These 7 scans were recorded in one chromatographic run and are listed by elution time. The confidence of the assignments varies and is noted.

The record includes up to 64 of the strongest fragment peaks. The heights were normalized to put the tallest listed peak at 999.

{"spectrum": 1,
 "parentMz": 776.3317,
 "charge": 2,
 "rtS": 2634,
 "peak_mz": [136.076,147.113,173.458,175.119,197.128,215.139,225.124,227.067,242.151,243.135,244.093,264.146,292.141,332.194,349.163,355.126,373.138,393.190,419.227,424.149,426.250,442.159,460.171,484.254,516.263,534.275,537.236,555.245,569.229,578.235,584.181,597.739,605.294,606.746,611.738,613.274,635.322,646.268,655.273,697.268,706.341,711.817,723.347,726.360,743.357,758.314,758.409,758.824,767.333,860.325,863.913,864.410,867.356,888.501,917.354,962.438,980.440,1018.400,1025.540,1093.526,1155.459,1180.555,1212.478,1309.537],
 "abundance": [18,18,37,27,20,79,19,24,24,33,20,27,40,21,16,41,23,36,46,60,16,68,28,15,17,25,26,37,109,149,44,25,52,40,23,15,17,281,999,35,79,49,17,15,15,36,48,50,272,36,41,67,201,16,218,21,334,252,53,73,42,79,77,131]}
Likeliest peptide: ELPGHTGYLSC[+58.0055]C[+58.0055]R (confidence 90%)
Labelled peaks: 655.273 [y11++] | 646.268 [y11-H2O++] | 767.333 [prec-H2O++] | 1018.400 [y8] | 917.354 [y7] | 578.235 [y9++] | 1309.537 [y11] | 569.229 [y9-H2O++] | 215.139 [a2] | 1212.478 [y10] | 711.817 [y12++] | 584.181 [y4] | 1155.459 [y9] | 292.141 [internal PGH] | 606.746 [y10++] | 393.190 [internal PGHT] | 860.325 [y6] | 697.268 [y5] | 243.135 [b2] | 175.119 [y1] | 597.739 [y10-H2O++] | 534.275 [b5] | 225.124 [b2-H2O] | 136.076 [imm(Y)] | 635.322 [b6] | 516.263 [b5-H2O] | 613.274 [internal PGHTGY]

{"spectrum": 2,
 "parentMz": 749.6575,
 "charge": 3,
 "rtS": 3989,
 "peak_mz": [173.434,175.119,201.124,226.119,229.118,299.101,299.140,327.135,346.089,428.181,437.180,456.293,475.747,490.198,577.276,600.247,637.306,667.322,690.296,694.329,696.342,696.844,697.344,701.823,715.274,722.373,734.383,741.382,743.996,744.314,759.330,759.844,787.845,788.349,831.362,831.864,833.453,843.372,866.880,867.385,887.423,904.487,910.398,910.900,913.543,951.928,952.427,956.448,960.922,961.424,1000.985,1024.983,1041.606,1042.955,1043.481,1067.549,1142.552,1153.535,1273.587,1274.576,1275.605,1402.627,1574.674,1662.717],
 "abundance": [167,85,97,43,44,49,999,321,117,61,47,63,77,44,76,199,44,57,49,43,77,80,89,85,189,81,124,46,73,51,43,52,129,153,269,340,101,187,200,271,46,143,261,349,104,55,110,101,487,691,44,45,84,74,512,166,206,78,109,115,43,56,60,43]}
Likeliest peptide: YYTSASGDEMVSLKDYC[+58.0055]TR (confidence 90%)
Labelled peaks: 299.140 [a2] | 961.424 [y17++ isotope] | 1043.481 [y8] | 960.922 [y17++] | 910.900 [y16++ isotope] | 831.864 [y14++ isotope] | 327.135 [b2] | 867.385 [y15++ isotope] | 831.362 [y14++] | 910.398 [y16++] | 1142.552 [y9] | 866.880 [y15++] | 600.247 [y4] | 715.274 [y5] | 843.372 [y6] | 788.349 [y13++ isotope] | 787.845 [y13++] | 1274.576 [y10 isotope] | 952.427 [y17-H2O++ isotope] | 1273.587 [y10] | 956.448 [y7] | 201.124 [internal SL] | 175.119 [y1] | 701.823 [y11++] | 743.996 [prec-NH3+++] | 428.181 [b3] | 1574.674 [y13] | 1402.627 [y11] | 951.928 [y17-H2O++] | 759.844 [y12++ isotope] | 437.180 [y3] | 637.306 [y10++] | 759.330 [y12++]

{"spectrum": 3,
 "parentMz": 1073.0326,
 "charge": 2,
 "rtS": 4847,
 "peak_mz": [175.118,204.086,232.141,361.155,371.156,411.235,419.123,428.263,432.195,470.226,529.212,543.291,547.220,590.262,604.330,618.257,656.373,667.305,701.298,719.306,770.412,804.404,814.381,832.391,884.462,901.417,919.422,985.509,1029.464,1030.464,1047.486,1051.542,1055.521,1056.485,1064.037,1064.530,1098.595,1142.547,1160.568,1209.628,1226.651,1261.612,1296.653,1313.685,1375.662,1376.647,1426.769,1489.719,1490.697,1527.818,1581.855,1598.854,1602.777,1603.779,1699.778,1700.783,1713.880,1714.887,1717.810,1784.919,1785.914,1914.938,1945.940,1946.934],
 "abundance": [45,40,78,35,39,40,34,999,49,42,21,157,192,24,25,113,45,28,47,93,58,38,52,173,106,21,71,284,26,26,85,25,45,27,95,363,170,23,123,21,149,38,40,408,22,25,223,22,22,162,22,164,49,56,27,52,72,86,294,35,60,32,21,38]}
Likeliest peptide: KAC[+58.0055]ADATLSQITNNIDPVGR (confidence 90%)
Labelled peaks: 428.263 [y4] | 1313.685 [y12] | 1064.530 [prec-NH3++] | 1717.810 [b16] | 985.509 [y9] | 1426.769 [y13] | 547.220 [b5] | 832.391 [b8] | 1098.595 [y10] | 1598.854 [y15] | 1527.818 [y14] | 543.291 [y5] | 1226.651 [y11] | 1160.568 [b11] | 618.257 [b6] | 884.462 [y8] | 1064.037 [prec-H2O++] | 719.306 [b7] | 1714.887 [y16 isotope] | 1047.486 [b10] | 232.141 [y2] | 1713.880 [y16] | 919.422 [b9] | 1785.914 [y17 isotope] | 770.412 [y7] | 1603.779 [b15 isotope] | 814.381 [b8-H2O] | 1700.783 [b16-NH3] | 1602.777 [b15] | 432.195 [b4] | 701.298 [b7-H2O] | 175.118 [y1] | 656.373 [y6] | 411.235 [y4-NH3] | 1296.653 [y12-NH3] | 804.404 [a8] | 1261.612 [b12] | 1946.934 [y18 isotope] | 1784.919 [y17] | 361.155 [b3] | 419.123 [internal AC[+58.0055]AD] | 1030.464 [b10-H2O isotope] | 1029.464 [b10-H2O] | 1376.647 [b13 isotope] | 590.262 [a6] | 1142.547 [b11-H2O] | 1375.662 [b13] | 1209.628 [y11-NH3] | 1945.940 [y18] | 529.212 [b5-H2O] | 901.417 [b9-H2O]

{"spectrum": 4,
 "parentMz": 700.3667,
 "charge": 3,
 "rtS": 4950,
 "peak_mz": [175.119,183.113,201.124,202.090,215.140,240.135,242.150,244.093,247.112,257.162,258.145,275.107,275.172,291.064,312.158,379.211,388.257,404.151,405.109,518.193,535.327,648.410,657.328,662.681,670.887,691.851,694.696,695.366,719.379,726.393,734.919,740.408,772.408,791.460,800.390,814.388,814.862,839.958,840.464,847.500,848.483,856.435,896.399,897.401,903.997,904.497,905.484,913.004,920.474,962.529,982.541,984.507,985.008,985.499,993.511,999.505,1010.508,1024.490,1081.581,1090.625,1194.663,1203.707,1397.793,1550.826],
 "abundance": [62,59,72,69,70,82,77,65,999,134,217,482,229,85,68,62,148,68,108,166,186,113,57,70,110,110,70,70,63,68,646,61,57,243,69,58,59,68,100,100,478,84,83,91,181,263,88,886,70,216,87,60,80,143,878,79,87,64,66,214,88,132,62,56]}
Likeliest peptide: LC[+58.0055]ENIAGHLKDAQLFIQK (confidence 90%)
Labelled peaks: 247.112 [a2] | 993.511 [y17++] | 734.919 [y13++] | 275.107 [b2] | 848.483 [y15++] | 904.497 [y16-NH3++] | 791.460 [y14++] | 275.172 [y2] | 258.145 [y2-NH3] | 962.529 [y8] | 1090.625 [y9] | 535.327 [y4] | 518.193 [b4] | 388.257 [y3] | 985.499 [y17-NH3++ isotope] | 257.162 [y2-H2O] | 1203.707 [y10] | 648.410 [y5] | 670.887 [y11++] | 405.109 [internal C[+58.0055]EN] | 847.500 [y7] | 897.401 [b8 isotope] | 291.064 [internal C[+58.0055]E] | 856.435 [b15++] | 896.399 [b8] | 985.008 [y17-NH3++] | 242.150 [internal QL] | 662.681 [y17+++] | 694.696 [prec-NH3+++] | 404.151 [b3] | 244.093 [internal EN] | 379.211 [internal IAGH] | 1397.793 [y12] | 984.507 [y17-H2O++]

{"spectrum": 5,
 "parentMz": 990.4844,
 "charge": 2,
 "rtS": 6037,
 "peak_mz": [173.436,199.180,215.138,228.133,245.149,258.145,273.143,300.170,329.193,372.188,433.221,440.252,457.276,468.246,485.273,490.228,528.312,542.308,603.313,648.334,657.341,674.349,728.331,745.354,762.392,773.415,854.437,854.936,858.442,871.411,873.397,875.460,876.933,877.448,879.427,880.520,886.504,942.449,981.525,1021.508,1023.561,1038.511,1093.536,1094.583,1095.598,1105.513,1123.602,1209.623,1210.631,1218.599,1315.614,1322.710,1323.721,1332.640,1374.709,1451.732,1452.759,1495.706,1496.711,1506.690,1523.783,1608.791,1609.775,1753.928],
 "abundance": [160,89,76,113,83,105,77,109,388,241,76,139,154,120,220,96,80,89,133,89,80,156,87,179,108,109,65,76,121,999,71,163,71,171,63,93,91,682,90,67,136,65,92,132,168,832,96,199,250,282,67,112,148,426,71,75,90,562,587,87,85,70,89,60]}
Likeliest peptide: SGLNIYNLYAPC[+58.0055]AGGVPGR (confidence 90%)
Labelled peaks: 871.411 [y9] | 1105.513 [y11] | 942.449 [y10] | 1496.711 [b14 isotope] | 1495.706 [b14] | 1332.640 [y13] | 329.193 [y3] | 1218.599 [y12] | 372.188 [b4] | 485.273 [b5] | 745.354 [b7-NH3] | 875.460 [b8] | 457.276 [a5] | 858.442 [b8-NH3] | 468.246 [b5-NH3] | 228.133 [internal LN] | 762.392 [b7] | 258.145 [b3] | 542.308 [y6] | 648.334 [b6] | 1609.775 [y15 isotope] | 1608.791 [y15] | 1315.614 [y13-NH3] | 1021.508 [b9-NH3] | 1038.511 [b9]
Another precursor seems to contribute: ILTEAEIDAHLVALAERD (2+), giving 490.228 [y4] | 528.312 [b5] | 603.313 [y5] | 657.341 [b6] | 674.349 [y6] | 773.415 [y7] | 886.504 [y8] | 1023.561 [y9] | 1094.583 [y10] | 1209.623 [y11] | 1322.710 [y12]

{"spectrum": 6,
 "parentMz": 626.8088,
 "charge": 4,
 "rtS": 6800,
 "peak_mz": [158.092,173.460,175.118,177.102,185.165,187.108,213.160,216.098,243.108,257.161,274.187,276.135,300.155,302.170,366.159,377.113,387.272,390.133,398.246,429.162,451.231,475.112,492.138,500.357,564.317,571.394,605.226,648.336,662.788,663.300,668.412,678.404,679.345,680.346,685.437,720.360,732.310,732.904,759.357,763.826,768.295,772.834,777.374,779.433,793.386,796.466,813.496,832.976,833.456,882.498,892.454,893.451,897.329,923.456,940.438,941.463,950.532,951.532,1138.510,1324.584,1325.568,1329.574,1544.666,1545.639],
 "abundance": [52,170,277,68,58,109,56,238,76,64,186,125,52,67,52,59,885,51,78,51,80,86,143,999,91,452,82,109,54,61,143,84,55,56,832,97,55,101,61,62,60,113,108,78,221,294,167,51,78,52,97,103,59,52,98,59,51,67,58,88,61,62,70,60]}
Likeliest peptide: TNC[+58.0055]DLYEKLGEYGFQNAILVR (confidence 90%)
Labelled peaks: 500.357 [y4] | 387.272 [y3] | 685.437 [y6] | 571.394 [y5] | 796.466 [y7-NH3] | 175.118 [y1] | 216.098 [b2] | 274.187 [y2] | 813.496 [y7] | 668.412 [y6-NH3] | 492.138 [b4] | 276.135 [internal FQ] | 772.834 [b13++] | 1324.584 [b11] | 475.112 [b4-NH3] | 605.226 [b5] | 243.108 [internal QN] | 1544.666 [b13] | 257.161 [y2-NH3] | 763.826 [b13-H2O++] | 663.300 [b11++ isotope] | 1325.568 [b11 isotope] | 768.295 [b6] | 377.113 [b3] | 897.329 [b7] | 185.165 [internal LV-CO] | 1138.510 [b9] | 213.160 [internal LV] | 662.788 [b11++] | 158.092 [y1-NH3] | 300.155 [internal LGE] | 390.133 [internal C[+58.0055]DL]

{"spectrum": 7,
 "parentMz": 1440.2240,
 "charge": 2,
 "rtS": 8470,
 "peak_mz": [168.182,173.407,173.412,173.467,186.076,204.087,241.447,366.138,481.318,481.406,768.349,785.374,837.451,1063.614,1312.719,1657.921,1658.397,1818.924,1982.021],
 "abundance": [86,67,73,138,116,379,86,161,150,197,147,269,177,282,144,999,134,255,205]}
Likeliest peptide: EAILNDEIYC[+58.0055]PPETAVLLASYAVQAK (confidence 60%)
Labelled peaks: 1657.921 [y16] | 1063.614 [y10] | 785.374 [b7] | 1818.924 [y17] | 1982.021 [y18] | 837.451 [y8] | 768.349 [b7-NH3]

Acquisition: The material is from Mus musculus. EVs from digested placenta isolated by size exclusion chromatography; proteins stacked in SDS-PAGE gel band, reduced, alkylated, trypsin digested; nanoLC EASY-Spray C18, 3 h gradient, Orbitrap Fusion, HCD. The sample: material: placental extracellular vesicles; time: embryonic day 10.5; extract: size exclusion chromatography EVs, gel band. The protease here was trypsin. The measurements were made on Orbitrap Fusion.